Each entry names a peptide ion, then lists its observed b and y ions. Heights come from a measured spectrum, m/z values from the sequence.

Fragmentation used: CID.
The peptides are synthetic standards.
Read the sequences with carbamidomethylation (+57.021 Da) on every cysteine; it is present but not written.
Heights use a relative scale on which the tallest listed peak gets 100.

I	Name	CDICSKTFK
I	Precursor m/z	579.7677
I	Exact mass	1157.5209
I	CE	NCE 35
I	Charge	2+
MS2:
262.1656[2](y(4)(2+))  276.0649[47](b(2))
294.1812[15](y(2))  385.6969[4](y(6)(2+))
389.1489[38](b(3))  395.2289[23](y(3))
433.1808[5](b(7)(2+))  442.2390[51](y(7)(2+))
499.7524[18](y(8)(2+))  506.7150[8](b(8)(2+))
523.3239[15](y(4))  549.1796[36](b(4))
610.3559[39](y(5))  636.2116[7](b(5))
764.3066[13](b(6))  770.3865[100](y(6))
865.3542[19](b(7))  883.4706[83](y(7))
998.4976[6](y(8))  1012.4227[26](b(8))
$$$$

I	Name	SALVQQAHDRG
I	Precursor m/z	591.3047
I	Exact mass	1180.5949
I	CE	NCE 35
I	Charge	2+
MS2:
232.1404[13](y(2))  272.1605[34](b(3))
278.1353[1](y(5)(2+))  342.1646[2](y(6)(2+))
347.1674[16](y(3))  371.2289[16](b(4))
406.1939[3](y(7)(2+))  418.2247[3](b(8)(2+))
455.7281[20](y(8)(2+))  484.2263[37](y(4))
499.2875[5](b(5))  512.2701[86](y(9)(2+))
553.7887[100](b(10)(2+))  555.2634[45](y(5))
627.3461[5](b(6))  683.3220[46](y(6))
698.3832[9](b(7))  811.3806[84](y(7))
835.4421[15](b(8))  910.4490[28](y(8))
950.4690[13](b(9))  1023.5330[5](y(9))
$$$$

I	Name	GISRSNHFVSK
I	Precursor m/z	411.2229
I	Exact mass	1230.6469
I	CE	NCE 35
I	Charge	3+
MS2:
147.1128[6](y(1))  167.1103[1](y(3)(2+))
171.1128[6](b(2))  234.1448[11](y(2))
251.1426[1](b(5)(2+))  258.1448[1](b(3))
308.1641[1](b(6)(2+))  309.1739[12](y(5)(2+))
333.2133[16](y(3))  366.1954[2](y(6)(2+))
376.6935[45](b(7)(2+))  409.7114[1](y(7)(2+))
414.2459[1](b(4))  450.2278[36](b(8)(2+))
480.2816[34](y(4))  487.7620[2](y(8)(2+))
499.7620[19](b(9)(2+))  501.2780[1](b(5))
531.2780[100](y(9)(2+))  543.2780[17](b(10)(2+))
587.8200[1](y(10)(2+))  615.3209[6](b(6))
617.3406[3](y(5))  731.3835[1](y(6))
752.3798[4](b(7))  818.4155[1](y(7))
899.4482[1](b(8))  998.5167[1](b(9))
$$$$

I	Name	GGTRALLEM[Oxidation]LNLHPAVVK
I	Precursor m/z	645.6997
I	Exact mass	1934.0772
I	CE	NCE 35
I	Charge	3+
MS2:
216.0979[1](b(3))  222.1217[1](b(5)(2+))
246.1812[13](y(2))  257.1734[2](y(5)(2+))
325.7029[14](y(6)(2+))  335.2057[3](b(7)(2+))
345.2496[6](y(3))  372.1990[7](b(4))
382.2449[8](y(7)(2+))  399.7271[4](b(8)(2+))
416.2867[14](y(4))  443.2361[6](b(5))
495.8084[17](y(9)(2+))  513.3395[100](y(5))
556.3202[31](b(6))  569.3260[43](y(10)(2+))
586.8082[21](b(11)(2+))  650.3984[7](y(6))
669.4042[26](b(7))  690.3894[18](y(12)(2+))
760.4061[14](b(14)(2+))  763.4825[37](y(7))
782.4500[27](y(14)(2+))  795.9247[15](b(15)(2+))
798.4468[49](b(8))  860.5005[16](y(15)(2+))
877.5254[42](y(8))  911.0244[9](y(16)(2+))
939.5351[1](y(17)(2+))  945.4822[22](b(9))
990.6095[10](y(9))  1058.5663[6](b(10))
1137.6449[3](y(10))  1172.6093[5](b(11))
1266.6875[1](y(11))  1285.6932[6](b(12))
1379.7715[1](y(12))  1422.7522[1](b(13))
$$$$

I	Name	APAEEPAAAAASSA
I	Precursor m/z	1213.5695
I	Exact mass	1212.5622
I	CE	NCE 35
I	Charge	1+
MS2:
369.1768[2](b(4))  406.1932[1](y(5))
477.2303[1](y(6))  498.2195[12](b(5))
548.2675[2](y(7))  595.2722[11](b(6))
619.3046[3](y(8))  666.3093[26](b(7))
716.3574[69](y(9))  737.3464[48](b(8))
808.3835[80](b(9))  845.4000[11](y(10))
879.4207[95](b(10))  950.4578[100](b(11))
974.4425[7](y(11))  1037.4899[50](b(12))
1045.4796[6](y(12))  1124.5219[56](b(13))
1142.5323[12](y(13))
$$$$